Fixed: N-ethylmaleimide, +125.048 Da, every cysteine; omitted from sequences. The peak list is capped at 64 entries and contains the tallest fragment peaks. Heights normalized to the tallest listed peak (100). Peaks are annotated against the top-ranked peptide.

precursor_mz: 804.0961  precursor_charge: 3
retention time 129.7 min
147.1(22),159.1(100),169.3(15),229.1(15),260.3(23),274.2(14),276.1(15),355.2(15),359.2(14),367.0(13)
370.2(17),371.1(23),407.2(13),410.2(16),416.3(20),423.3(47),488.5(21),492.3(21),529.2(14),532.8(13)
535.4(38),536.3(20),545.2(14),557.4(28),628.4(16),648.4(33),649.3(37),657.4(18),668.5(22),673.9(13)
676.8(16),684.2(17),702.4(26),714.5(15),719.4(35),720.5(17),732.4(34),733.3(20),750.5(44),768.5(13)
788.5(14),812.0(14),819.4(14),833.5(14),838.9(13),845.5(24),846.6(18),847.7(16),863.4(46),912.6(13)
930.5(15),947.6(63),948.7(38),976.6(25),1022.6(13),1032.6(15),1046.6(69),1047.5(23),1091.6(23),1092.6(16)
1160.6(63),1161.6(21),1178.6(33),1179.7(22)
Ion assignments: 147.1 [y1] | 260.3 [y2] | 535.4 [y4] | 648.4 [y5] | 719.4 [y6] | 947.6 [y8] | 1046.6 [y9] | 649.3 [b6] | 750.5 [b7] | 863.4 [b8] | 976.6 [b9] | 1091.6 [b10] | 1178.6 [b11] | 276.1 [b2-H2O] | 845.5 [b8-H2O] | 1160.6 [b11-H2O] | 673.9 [b12-H2O²⁺] | 732.4 [b13²⁺ or b7-H2O] | 159.1 [imm. W] | 720.5 [y6 isotope] | 948.7 [y8 isotope] | 1047.5 [y9 isotope] | 1092.6 [b10 isotope] | 1161.6 [b11-H2O isotope] | 1179.7 [b11 isotope]
Likeliest peptide: (ac)-HNAVNATLIDSWVDIAIFQLK (25%)

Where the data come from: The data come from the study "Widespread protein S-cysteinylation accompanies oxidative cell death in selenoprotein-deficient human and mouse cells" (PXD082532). Species listed for the study: Homo sapiens and Mus musculus. The sample: extract: in-gel tryptic digest. The peptides result from digestion with trypsin. Spectra were recorded on Orbitrap Fusion Lumos using HCD fragmentation. Expect fragment mass errors of up to 0.5 m/z.